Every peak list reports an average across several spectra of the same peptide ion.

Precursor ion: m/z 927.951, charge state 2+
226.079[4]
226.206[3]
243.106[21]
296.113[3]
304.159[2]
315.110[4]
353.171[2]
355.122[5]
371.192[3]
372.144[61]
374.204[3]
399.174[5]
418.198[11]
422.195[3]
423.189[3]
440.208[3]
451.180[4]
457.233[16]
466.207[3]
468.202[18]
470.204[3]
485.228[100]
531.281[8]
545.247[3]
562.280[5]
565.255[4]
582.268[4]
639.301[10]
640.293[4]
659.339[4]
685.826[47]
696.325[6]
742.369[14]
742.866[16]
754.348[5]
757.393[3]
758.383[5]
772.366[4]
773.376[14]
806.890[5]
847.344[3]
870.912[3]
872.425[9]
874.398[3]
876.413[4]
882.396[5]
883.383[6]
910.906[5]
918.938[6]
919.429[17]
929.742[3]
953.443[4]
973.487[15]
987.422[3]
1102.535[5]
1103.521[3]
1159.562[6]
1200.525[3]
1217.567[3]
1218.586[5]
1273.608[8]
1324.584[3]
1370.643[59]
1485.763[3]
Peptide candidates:
  NQELPGGGESLNQLNER - almost certain, 99%
Molecular formula: C75H123N25O30; Share of listed intensity explained: 82%; Bonds covered: 14 of 16; Order taken from the database: S10-L11, E16-R17
Interpreted peaks:
226.079[4] [b2-NH3+]
226.206[3] [none]
243.106[21] [b2+]
296.113[3] [none]
304.159[2] [y2+]
315.110[4] [none]
353.171[2] [none]
355.122[5] [b3-NH3+]
371.192[3] [internal QEL]
372.144[61] [b3+]
374.204[3] [none]
399.174[5] [none]
418.198[11] [y3+]
422.195[3] [none]
423.189[3] [none]
440.208[3] [none]
451.180[4] [none]
457.233[16] [a4+]
466.207[3] [none]
468.202[18] [b4-NH3+]
470.204[3] [none]
485.228[100] [b4+]
531.281[8] [y4+]
545.247[3] [none]
562.280[5] [none]
565.255[4] [b5-NH3+]
582.268[4] [b5+]
639.301[10] [b6+]
640.293[4] [b6+ isotope]
659.339[4] [y5+]
685.826[47] [y13++]
696.325[6] [b7+]
742.369[14] [y14++]
742.866[16] [y14++ isotope]
754.348[5] [none]
757.393[3] [none]
758.383[5] [none]
772.366[4] [none]
773.376[14] [y6+]
806.890[5] [y15++]
847.344[3] [none]
870.912[3] [y16++]
872.425[9] [none]
874.398[3] [none]
876.413[4] [none]
882.396[5] [b9+]
883.383[6] [none]
910.906[5] [none]
918.938[6] [parent-H2O++]
919.429[17] [parent-NH3++]
929.742[3] [none]
953.443[4] [none]
973.487[15] [y8+]
987.422[3] [none]
1102.535[5] [y9+]
1103.521[3] [y9+ isotope]
1159.562[6] [y10+]
1200.525[3] [none]
1217.567[3] [none]
1218.586[5] [none]
1273.608[8] [y12+]
1324.584[3] [b13+]
1370.643[59] [y13+]
1485.763[3] [none]

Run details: organism=Zea mays. Fragmentation used: CID.